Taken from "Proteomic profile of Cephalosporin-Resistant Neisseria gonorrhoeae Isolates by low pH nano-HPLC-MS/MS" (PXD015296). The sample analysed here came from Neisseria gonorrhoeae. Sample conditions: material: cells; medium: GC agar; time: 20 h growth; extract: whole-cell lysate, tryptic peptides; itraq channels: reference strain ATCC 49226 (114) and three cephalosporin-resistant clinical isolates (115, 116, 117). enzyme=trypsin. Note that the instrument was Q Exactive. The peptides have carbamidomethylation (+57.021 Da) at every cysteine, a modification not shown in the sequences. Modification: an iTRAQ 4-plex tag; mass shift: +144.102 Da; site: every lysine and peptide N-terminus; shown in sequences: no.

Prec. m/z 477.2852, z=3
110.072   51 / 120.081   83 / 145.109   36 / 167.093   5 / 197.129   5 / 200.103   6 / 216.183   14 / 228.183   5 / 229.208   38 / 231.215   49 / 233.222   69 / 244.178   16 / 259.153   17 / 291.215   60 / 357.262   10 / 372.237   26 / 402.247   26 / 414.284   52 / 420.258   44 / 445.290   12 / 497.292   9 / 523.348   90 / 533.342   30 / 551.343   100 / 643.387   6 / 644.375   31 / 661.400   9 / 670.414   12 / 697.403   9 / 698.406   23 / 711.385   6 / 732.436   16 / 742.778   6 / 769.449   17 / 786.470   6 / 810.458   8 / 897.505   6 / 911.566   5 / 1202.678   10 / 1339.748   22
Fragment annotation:
| m/z | ion |
|---|---|
| 291.215 | y1 |
| 420.258 | y2 |
| 533.342 | y3 |
| 661.400 | y4 |
| 732.436 | y5 |
| 244.178 | b1 |
| 357.262 | b2 |
| 414.284 | b3 |
| 551.343 | b4 |
| 698.406 | b5 |
| 769.449 | b6 |
| 897.505 | b7 |
| 402.247 | y2-H2O |
| 643.387 | y4-H2O |
| 644.375 | y4-NH3 |
| 216.183 | a1 |
| 523.348 | a4 |
| 670.414 | a5 |
| 200.103 | int(AQ) |
| 110.072 | imm(H) |
| 120.081 | imm(F) |
| 145.109 | tag ion |
Proposed peptide: VIGHFAQIEK (0.99)
Modifications: only the fixed ones
Calculated monoisotopic mass: 1428.8333 Da
Error: +0.4 ppm
Intensity explained: 71%
Bonds covered: 9 of 9
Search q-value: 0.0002